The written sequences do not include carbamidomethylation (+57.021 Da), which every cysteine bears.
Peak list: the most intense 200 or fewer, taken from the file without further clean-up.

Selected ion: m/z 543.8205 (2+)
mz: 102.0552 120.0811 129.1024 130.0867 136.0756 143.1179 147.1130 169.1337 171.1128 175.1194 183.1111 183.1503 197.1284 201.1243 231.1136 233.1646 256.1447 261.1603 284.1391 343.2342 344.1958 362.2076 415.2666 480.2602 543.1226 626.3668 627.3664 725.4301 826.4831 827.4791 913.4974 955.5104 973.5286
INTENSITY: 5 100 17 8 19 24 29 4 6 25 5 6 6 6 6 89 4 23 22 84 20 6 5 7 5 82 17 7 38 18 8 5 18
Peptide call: LFTVPWPVK (secure)
Modified residues: none; Elemental formula: C56H83N11O11; Monoisotopic mass: 1085.6274 Da; Backbone bonds with an ion: 5 of 8; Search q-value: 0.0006; Taxon: Homo sapiens; Stretches of unproven order: L1-F2, P5-W6, P7-V8
Marked peaks:
120.0811,imm F
233.1646,a2
343.2342,y3
626.3668,y5
826.4831,y7
147.1130,y1
261.1603,b2
284.1391,int. PW
344.1958,b3-H2O
827.4791,y7 isotope
129.1024,y1-H2O
627.3664,y5 isotope
130.0867,y1-NH3
725.4301,y6
480.2602,int. VPWP
362.2076,b3
201.1243,int. TV
197.1284,int. VP
183.1111,int. TV-H2O
169.1337,int. VP-CO
256.1447,int. PW-CO

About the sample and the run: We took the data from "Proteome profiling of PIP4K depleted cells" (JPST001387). The sample analysed here came from Homo sapiens. The proteins had been digested by trypsin. Instrument: Q Exactive.